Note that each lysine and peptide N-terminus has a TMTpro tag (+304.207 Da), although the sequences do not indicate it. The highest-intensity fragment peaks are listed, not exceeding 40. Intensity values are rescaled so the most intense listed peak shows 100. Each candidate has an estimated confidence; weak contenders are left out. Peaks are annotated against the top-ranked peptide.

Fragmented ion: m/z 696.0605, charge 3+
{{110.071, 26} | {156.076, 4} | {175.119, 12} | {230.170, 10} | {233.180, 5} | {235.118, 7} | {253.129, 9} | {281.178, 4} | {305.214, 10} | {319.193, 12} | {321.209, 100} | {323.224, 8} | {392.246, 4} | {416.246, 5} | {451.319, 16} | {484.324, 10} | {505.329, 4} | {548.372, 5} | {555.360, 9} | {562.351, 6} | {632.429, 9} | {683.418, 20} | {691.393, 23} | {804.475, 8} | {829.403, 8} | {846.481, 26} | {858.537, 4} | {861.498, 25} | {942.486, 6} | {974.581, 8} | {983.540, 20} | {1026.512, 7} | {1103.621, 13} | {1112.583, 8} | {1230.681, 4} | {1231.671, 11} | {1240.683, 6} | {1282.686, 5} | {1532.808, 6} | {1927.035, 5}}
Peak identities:
m/z 175.119: y1+
m/z 484.324: y4+
m/z 555.360: y5+
m/z 683.418: y6+
m/z 846.481: y7+
m/z 983.540: y8+
m/z 1112.583: y9+
m/z 1282.686: y11+
m/z 392.246: b1+
m/z 505.329: b2+
m/z 562.351: b3+
m/z 691.393: b4+
m/z 804.475: b5+
m/z 861.498: b6+
m/z 974.581: b7+
m/z 1103.621: b8+
m/z 1240.683: b9+
m/z 110.071: immonium H
m/z 305.214: whole tag
Peptide candidates:
* SLGELGLEHYQAPLVR (99%)
Mods: only the fixed ones
Molecular formula: C88[13C]7H153N23[15N]2O27
Calculated monoisotopic mass: 2085.1543 Da
Share of listed intensity explained: 50%
Cleavages seen: 13 of 15
From protein: Opioid growth factor receptor (Ogfr, Q99PG2)
Measured neutral mass: 2085.160 Da

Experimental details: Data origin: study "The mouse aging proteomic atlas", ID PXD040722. The sample derives from Mus musculus. Conditions of this sample: strain: C57BL/6J; genotype: wild type; mixed in run: ages 6, 15, 24 and 30 months. Cleavage enzyme: trypsin. Run on Orbitrap Fusion Lumos.